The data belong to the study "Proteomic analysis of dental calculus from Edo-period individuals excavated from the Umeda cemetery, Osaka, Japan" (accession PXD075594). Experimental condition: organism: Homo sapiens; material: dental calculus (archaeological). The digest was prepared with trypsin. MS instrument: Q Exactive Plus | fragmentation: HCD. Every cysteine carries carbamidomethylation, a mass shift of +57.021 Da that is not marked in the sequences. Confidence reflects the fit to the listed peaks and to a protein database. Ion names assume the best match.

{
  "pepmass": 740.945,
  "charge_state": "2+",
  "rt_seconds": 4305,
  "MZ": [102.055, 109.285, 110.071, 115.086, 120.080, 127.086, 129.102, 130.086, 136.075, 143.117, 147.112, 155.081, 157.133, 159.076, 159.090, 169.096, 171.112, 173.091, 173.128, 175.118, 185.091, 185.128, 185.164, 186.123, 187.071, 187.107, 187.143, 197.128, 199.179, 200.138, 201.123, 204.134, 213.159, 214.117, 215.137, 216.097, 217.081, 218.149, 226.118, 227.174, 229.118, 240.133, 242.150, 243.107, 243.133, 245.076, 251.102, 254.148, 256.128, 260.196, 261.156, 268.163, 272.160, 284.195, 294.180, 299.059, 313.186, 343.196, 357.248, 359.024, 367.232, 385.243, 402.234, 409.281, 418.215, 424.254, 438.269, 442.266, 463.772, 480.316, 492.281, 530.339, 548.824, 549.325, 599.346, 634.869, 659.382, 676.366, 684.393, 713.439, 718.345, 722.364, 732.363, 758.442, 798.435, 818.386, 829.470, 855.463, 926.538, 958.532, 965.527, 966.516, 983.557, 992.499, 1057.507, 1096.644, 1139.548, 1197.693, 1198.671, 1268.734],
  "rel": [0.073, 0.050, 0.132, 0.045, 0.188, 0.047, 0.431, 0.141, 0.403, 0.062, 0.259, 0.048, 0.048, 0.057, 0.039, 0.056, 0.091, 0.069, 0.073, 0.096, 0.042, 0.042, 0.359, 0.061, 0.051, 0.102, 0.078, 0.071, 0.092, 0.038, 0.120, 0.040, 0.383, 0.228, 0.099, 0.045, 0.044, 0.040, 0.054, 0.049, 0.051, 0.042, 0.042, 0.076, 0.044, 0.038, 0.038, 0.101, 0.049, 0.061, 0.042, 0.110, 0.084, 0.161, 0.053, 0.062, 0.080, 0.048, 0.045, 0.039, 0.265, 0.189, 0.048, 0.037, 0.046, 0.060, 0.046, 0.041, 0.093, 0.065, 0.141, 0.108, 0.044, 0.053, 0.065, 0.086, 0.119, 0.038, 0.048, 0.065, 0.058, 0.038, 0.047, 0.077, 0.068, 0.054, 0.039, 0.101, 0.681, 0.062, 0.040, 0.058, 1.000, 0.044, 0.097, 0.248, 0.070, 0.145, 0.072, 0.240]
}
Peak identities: 983.557 is y10; 926.538 is y9; 129.102 is y1-H2O; 213.159 is b2; 185.164 is a2; 367.232 is b4-H2O; 147.112 is y1; 1096.644 is y11; 1268.734 is y13; 385.243 is b4; 284.195 is b3; 1197.693 is y12; 492.281 is y10++; 130.086 is y1-NH3; 201.123 is int. VE-CO; 659.382 is y6; 268.163 is int. LGP; 530.339 is y5; 187.107 is y2-NH3; 254.148 is int. VAT-H2O; 215.137 is int. TL; 463.772 is y9++; 171.112 is int. VA; 634.869 is y13++; 272.160 is int. VAT; 187.143 is int. TL-CO; 758.442 is y7; 102.055 is imm. E; 197.128 is int. TL-H2O; 173.091 is int. AT; 480.316 is b5-H2O; 599.346 is y12++; 143.117 is int. VA-CO; 186.123 is y2-H2O; 169.096 is int. PA; 226.118 is int. GPA; 549.325 is y11++ isotope; 229.118 is int. VE; 155.081 is int. GP; 684.393 is y14++; 343.196 is int. ATLG; 127.086 is int. GP-CO; 357.248 is a4; 243.133 is int. EI; 548.824 is y11++; 261.156 is y3; 204.134 is y2
Candidate sequences:
1. IVATLGPAVEIRGGK [99%]
Elemental formula: C66H117N19O19; Cleavages seen: 12 of 14; Observed mass: 1479.875 Da